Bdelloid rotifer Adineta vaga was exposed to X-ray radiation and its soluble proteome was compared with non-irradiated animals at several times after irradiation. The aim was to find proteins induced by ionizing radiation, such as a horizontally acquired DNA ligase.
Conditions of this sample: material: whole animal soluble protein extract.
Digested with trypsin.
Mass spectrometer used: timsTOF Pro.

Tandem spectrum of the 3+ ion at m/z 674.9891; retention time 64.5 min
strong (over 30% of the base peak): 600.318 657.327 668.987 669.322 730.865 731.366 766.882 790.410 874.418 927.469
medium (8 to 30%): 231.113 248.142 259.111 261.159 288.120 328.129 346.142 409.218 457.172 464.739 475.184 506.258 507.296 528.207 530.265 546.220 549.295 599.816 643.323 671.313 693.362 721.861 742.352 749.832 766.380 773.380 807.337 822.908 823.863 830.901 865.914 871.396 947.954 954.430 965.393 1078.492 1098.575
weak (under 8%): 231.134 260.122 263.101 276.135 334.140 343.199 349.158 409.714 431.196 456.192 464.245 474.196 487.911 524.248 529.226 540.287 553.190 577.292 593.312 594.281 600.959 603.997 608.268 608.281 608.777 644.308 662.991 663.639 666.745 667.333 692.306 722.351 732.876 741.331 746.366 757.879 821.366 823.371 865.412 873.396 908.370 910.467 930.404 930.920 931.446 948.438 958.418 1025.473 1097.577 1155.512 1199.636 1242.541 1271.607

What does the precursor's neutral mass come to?
Mass (neutral) 2021.945 Da, computed as (m/z − 1.00728) × 3.

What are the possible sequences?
{"QFSEAFDTGLHPADFVNK": 0.99}

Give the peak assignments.
- y2, 261.159
- y4, 507.296
- y6, 693.362
- y7, 790.410
- y8, 927.469
- y8 2+, 464.245
- y10, 1097.577
- y10 2+, 549.295
- y11 2+, 599.816
- y12 2+, 657.327
- y13 2+, 730.865
- y14 2+, 766.380
- y15 2+, 830.901
- y16 2+, 874.418
- y17 2+, 947.954
- b2, 276.135
- y3-NH3, 343.199
- y7-NH3, 773.380
- y10-H2O 2+, 540.287
- y13-H2O 2+, 721.861
- y13-NH3 2+, 722.351
- y14-NH3 2+, 757.879
- y16-H2O 2+, 865.412
- y16-NH3 2+, 865.914
- b2-NH3, 259.111
- b3-NH3, 346.142
- b4-H2O, 474.196
- b4-NH3, 475.184
- b5-NH3, 546.220
- b6-H2O, 692.306
- b7-H2O, 807.337
- b8-H2O, 908.370
- b9-H2O, 965.393
- b10-H2O, 1078.492
- b11-H2O 2+, 608.281
- b11-NH3 2+, 608.777
- b14-H2O 2+, 749.832
- b15-H2O 2+, 823.371
- b15-NH3 2+, 823.863
- b16-NH3 2+, 873.396
- b17-NH3 2+, 930.404
- a2, 248.142
- prec-H2O 3+, 668.987
- prec-NH3 3+, 669.322
- int(SEA), 288.120
- int(AFD), 334.140
- int(TGLH), 409.218
- int(PADF), 431.196
- int(PADFV), 530.265
- int(PADFVN), 644.308
- y13 2+ isotope, 731.366